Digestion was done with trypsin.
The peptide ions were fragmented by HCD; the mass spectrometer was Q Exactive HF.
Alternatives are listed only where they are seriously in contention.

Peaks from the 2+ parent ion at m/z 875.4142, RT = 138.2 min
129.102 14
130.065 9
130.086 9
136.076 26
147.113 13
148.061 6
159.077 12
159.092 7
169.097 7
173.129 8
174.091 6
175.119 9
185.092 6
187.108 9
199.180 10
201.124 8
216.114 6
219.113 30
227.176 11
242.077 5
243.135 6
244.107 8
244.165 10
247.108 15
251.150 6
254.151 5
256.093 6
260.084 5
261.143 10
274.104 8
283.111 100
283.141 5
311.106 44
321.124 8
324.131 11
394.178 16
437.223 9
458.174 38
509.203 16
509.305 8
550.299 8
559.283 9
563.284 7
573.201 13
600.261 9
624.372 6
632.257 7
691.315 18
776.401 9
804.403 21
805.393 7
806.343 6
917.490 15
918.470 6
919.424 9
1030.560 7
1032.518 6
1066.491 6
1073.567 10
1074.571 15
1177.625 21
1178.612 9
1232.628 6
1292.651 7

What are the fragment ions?
- 148.061: y1 +E
- 261.143: y2 +L
- 624.372: y5 +HII
- 1177.625: y11
- 1292.651: y12 +D
- 311.106: b2 +M(+15.99)Y
- 458.174: b3 +F
- 573.201: b4 +D
- 632.257: b11^2
- 243.135: y2-H2O
- 247.108: b2-CH4SO
- 394.178: b3-CH4SO
- 509.203: b4-CH4SO
- 283.111: a2
- 324.131: int. GEH
- 136.076: immonium Y

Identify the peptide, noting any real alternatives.
M(+15.99)YFDPNGVGEHIILE
Conf.: high

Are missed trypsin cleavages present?
No missed cleavages.